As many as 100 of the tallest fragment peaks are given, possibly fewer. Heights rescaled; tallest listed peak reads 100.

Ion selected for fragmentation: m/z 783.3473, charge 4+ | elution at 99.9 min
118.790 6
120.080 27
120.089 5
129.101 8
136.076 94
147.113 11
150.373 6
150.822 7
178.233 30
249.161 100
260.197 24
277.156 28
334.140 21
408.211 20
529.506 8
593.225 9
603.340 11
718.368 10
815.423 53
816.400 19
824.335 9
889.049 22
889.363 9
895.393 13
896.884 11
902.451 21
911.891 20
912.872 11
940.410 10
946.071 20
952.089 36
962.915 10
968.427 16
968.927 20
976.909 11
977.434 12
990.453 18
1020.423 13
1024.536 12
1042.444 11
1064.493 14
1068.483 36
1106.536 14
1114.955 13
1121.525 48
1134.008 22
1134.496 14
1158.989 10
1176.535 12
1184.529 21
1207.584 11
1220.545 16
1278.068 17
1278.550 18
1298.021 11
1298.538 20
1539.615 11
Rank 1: YLGDQDATMSILDISMMTGFSPDVEDLK + a calcium ion in place of two protons (+37.947 Da) (site open) (prob. 0.90)
From protein: Complement C3 (C3, Q2UVX4)
Residues: 1391-1418
Protein's organism: Bos taurus
Neutral mass: 3129.360 Da
Explained peaks:
mz,ion
120.080,immonium F
129.101,y_1-H2O
136.076,immonium Y
147.113,y_1
249.161,a_2
260.197,y_2
277.156,b_2
408.211,y_7²⁺
603.340,y_5
718.368,y_6
815.423,y_7
902.451,y_8
911.891,y_16²⁺
968.427,y_17²⁺
968.927,y_17²⁺+i
1068.483,y_19²⁺
1106.536,y_10
1134.008,y_20²⁺
1184.529,y_21²⁺
1207.584,y_11

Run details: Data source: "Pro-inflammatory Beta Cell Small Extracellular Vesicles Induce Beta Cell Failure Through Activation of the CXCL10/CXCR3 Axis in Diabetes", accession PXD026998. Taxon: Mus musculus. Sample details: strain: MIN6; material: small extracellular vesicles from beta cells. The proteins underwent trypsin digestion. The fragmentation method was HCD, and the measurements were made on Orbitrap Fusion Lumos.